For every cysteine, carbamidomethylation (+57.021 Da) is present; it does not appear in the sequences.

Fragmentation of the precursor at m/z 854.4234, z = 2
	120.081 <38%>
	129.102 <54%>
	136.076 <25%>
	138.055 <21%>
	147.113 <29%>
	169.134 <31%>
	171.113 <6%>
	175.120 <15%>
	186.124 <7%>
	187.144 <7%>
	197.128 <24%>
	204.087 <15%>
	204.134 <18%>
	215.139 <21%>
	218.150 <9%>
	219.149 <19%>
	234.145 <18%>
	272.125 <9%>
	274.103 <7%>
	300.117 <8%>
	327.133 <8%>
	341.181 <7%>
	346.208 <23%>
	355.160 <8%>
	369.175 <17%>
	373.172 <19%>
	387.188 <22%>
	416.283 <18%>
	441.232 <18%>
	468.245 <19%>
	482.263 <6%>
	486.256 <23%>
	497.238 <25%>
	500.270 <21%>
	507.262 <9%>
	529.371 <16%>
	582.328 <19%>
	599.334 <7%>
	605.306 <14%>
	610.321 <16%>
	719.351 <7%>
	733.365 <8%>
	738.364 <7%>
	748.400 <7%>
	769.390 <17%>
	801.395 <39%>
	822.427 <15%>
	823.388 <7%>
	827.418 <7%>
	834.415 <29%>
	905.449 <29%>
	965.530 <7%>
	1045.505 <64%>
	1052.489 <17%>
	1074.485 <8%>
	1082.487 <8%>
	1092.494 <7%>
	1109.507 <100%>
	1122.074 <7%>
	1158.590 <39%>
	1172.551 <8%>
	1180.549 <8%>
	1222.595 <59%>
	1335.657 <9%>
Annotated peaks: y10+ = 1109.507; y10-CH4SO+ = 1045.505; y11+ = 1222.595; a2+ = 129.102; y11-CH4SO+ = 1158.590; y8+ = 905.449; y7+ = 834.415; y1+ = 147.113; y3+ = 346.208; b5+ = 486.256; int. GDTL = 387.188; b4+ = 373.172; b5-H2O+ = 468.245; y9+ = 1052.489; precursor-CH4SO++ = 822.427; y5+ = 605.306; y2+ = 218.150; b3+ = 272.125; b4-H2O+ = 355.160; y6+ = 733.365; b6+ = 599.334; y10-NH3+ = 1092.494; int. GDT = 274.103
Match: VGDTLLGM[Oxidation]ATQCVQAK, 99%
Mods: oxidation on M8
Formula: C70H122N20O25S2
Monoisotopic mass: 1706.8331 Da
Precursor mass error: -0.5 ppm
Share of listed intensity explained: 50%
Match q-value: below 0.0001
Source protein: Protein argonaute-1 (A0A7M7Q9H8)

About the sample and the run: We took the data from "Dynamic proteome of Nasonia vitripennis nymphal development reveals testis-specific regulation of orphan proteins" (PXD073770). The sample was obtained from Nasonia vitripennis. The protein sample was treated with trypsin for digestion. The instrument in this experiment was Q Exactive HF.